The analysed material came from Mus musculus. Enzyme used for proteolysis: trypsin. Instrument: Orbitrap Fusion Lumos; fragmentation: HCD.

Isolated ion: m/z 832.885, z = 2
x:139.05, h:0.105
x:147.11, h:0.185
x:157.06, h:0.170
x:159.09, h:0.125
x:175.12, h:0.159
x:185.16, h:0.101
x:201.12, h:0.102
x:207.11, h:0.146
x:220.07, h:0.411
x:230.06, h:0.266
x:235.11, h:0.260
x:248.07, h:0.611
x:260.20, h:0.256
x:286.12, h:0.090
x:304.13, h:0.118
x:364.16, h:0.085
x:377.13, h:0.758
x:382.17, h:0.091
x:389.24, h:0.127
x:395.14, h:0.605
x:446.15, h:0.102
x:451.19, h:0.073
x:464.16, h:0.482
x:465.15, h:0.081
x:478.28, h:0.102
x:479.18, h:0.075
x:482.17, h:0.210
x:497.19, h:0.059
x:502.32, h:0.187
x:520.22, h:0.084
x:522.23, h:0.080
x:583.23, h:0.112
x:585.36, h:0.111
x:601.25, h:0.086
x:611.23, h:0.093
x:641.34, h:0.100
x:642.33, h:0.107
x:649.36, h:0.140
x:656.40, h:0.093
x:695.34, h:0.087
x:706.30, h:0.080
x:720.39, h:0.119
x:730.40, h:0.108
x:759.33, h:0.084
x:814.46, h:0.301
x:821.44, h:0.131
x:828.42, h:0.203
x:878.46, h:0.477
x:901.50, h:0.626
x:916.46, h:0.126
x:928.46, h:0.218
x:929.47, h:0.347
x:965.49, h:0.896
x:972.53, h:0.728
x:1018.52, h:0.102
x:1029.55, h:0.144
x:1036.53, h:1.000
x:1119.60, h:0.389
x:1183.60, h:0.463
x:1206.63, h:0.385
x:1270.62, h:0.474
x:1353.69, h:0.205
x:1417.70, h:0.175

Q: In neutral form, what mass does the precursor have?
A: That works out to 1663.755 Da: (m/z − 1.00728) × 2.

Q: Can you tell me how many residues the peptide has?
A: It has 15 residues.

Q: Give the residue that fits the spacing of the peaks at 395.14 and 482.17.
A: The residue matching the gap of 87.03 is serine (S), residue mass 87.03.

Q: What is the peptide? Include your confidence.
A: C[+57.0215]SFSFASGTAM[+15.9949]LELK
Probability: 99%

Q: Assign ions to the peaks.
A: y1 +K at 147.11; y2 +L at 260.20; y3 +E at 389.24; y4 +L at 502.32; y5 +M[+15.9949] at 649.36; y6 +A at 720.39; y7 +T at 821.44; y8 +G at 878.46; y9 +S at 965.49; y10 +A at 1036.53; y11 +F at 1183.60; y12 +S at 1270.62; y13 +F at 1417.70; b2 +C[+57.0215]S at 248.07; b3 +F at 395.14; b4 +S at 482.17; y5-64 at 585.36; y6-64 at 656.40; y8-64 at 814.46; y9-64 at 901.50; y10-64 at 972.53; y10-18 at 1018.52; y11-64 at 1119.60; y12-64 at 1206.63; y13-64 at 1353.69; b2-18 at 230.06; b3-18 at 377.13; b4-18 at 464.16; b5-18 at 611.23; a2 at 220.07; int SF-28 at 207.11; int SF at 235.11; int FSF-18 at 364.16; int FSF at 382.17

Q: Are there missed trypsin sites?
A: There are none.